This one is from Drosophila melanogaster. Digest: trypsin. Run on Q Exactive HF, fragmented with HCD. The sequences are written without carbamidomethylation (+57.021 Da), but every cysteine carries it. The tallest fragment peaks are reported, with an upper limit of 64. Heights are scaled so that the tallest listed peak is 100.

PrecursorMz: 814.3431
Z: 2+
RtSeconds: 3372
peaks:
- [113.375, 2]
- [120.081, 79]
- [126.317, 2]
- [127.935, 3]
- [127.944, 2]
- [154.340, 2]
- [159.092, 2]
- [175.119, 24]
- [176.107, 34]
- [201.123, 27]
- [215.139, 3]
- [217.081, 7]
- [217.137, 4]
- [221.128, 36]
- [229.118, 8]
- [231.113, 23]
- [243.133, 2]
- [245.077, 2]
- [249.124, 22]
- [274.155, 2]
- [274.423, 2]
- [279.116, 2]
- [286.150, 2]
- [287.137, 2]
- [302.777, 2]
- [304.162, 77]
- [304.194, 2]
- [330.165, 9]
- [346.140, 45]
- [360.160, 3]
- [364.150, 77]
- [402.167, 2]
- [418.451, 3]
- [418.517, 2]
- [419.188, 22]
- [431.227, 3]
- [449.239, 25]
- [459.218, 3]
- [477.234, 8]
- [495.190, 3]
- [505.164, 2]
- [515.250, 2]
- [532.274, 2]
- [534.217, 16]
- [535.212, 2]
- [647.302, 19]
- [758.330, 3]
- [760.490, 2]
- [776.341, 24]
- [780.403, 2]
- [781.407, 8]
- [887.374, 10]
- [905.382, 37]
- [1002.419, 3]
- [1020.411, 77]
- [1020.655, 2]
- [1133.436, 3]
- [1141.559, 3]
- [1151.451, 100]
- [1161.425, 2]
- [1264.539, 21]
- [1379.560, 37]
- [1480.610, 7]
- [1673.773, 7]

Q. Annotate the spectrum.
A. 1151.451: y9 | 120.081: immonium F | 1020.411: y8 | 304.162: y2 | 364.150: b3 | 346.140: b3-H2O | 1379.560: y11 | 905.382: y7 | 221.128: a2 | 201.123: int(DI-CO) | 449.239: a4 | 776.341: y6 | 175.119: y1 | 231.113: b2-H2O | 249.124: b2 | 419.188: y3 | 1264.539: y10 | 647.302: y5 | 534.217: y4 | 887.374: y7-H2O | 330.165: int(TDI) | 229.118: int(DI) | 477.234: b4 | 217.081: int(TD) | 1480.610: y12 | 1133.436: y9-H2O | 215.139: int(EI-CO) | 758.330: y6-H2O | 360.160: int(DIM) | 459.218: b4-H2O | 287.137: y2-NH3 | 243.133: int(EI) | 245.077: int(DE) | 286.150: y2-H2O

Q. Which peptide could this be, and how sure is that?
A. FTDIMDEEIDDER
Confidence in the match: 0.99

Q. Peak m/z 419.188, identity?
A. At m/z 419.188 the ion is y3, which denotes the last 3 residues (DER), charge 1+.